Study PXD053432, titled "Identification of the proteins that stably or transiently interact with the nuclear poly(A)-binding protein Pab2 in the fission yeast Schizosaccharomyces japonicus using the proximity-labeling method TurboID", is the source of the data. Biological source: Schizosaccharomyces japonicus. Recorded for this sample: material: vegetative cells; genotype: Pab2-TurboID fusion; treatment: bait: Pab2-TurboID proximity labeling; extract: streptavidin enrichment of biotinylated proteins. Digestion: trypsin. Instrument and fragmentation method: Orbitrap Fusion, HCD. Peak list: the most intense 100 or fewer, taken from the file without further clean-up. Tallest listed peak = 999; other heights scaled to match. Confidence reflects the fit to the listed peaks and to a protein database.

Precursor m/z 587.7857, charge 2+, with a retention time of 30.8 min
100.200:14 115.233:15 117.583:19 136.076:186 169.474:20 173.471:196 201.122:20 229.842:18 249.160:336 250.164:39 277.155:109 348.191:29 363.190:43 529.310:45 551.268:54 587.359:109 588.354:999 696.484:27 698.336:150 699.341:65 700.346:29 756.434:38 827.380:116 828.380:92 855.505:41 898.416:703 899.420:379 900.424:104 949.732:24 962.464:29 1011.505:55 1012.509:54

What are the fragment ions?
imm(Y) 136.076; a2 249.160; a2 isotope 250.164; b2 277.155; b3 348.191; y3 363.190; y5 551.268; y6 698.336; y6 isotope 699.341; y6 2nd isotope 700.346; y7 827.380; y7 isotope 828.380; y8 898.416; y8 isotope 899.420; y8 2nd isotope 900.424; y9 1011.505; y9 isotope 1012.509

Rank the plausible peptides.
YLAEFSTSEK
Match confidence: 0.99

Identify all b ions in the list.
b2 and b3.

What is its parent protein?
14-3-3 family protein Rad24 (rad24, B6K202), residues 133 to 142.